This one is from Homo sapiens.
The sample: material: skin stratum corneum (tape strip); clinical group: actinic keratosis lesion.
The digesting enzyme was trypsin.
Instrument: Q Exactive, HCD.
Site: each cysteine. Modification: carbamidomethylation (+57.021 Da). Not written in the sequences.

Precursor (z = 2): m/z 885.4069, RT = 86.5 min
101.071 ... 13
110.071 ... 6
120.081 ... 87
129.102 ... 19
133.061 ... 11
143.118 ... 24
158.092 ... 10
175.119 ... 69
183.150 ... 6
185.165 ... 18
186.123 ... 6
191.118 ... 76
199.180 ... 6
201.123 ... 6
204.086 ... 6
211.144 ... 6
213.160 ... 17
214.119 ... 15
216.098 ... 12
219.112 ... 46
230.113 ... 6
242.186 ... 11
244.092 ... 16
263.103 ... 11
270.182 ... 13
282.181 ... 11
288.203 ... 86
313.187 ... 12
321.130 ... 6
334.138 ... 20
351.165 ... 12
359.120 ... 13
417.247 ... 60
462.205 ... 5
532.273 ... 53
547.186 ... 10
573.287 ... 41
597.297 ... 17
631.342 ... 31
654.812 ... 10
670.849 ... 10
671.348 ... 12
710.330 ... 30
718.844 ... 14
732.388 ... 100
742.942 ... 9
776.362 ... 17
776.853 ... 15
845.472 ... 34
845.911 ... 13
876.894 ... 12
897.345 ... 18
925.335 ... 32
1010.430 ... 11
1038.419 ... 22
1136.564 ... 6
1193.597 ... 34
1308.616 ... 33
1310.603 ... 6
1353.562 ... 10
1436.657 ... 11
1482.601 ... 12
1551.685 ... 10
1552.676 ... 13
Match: AFDQDGD[-18.0106]GHITVDELR (85%)
PTMs: dehydration on D7
Molecular formula: C75H112N22O28
Calculated mass: 1768.8016 Da
Intensity explained: 77%
Bonds covered: 12 of 15
Protein: Calmodulin-like protein 5 (CALML5, Q9NZT1)
Location: 89-104
Protein's organism: Homo sapiens
Order not shown by the fragments: A1-F2, D7-H9
Assignments: Imm-Q 101.071, Imm-H 110.071, Imm-F 120.081, y1-NH3+ 158.092, y1+ 175.119, a2+ 191.118, TV internal 201.123, DQ-CO internal 216.098, b2+ 219.112, DQ internal 244.092, FD internal 263.103, y2+ 288.203, b3+ 334.138, DQD internal 359.120, y3+ 417.247, b4+ 462.205, y4+ 532.273, y11++ 597.297, y5+ 631.342, y12++ 654.812, y13-NH3++ 710.330, y13++ 718.844, y6+ 732.388, y14++ 776.362, y7+ 845.472, prec-NH3++ 876.894, a9+ 897.345, b9+ 925.335, a10+ 1010.430, b10+ 1038.419, y10+ 1136.564, y11+ 1193.597, y12+ 1308.616, b13+ 1353.562, y13+ 1436.657, b14+ 1482.601, y14+ 1551.685, y14+ M+1 1552.676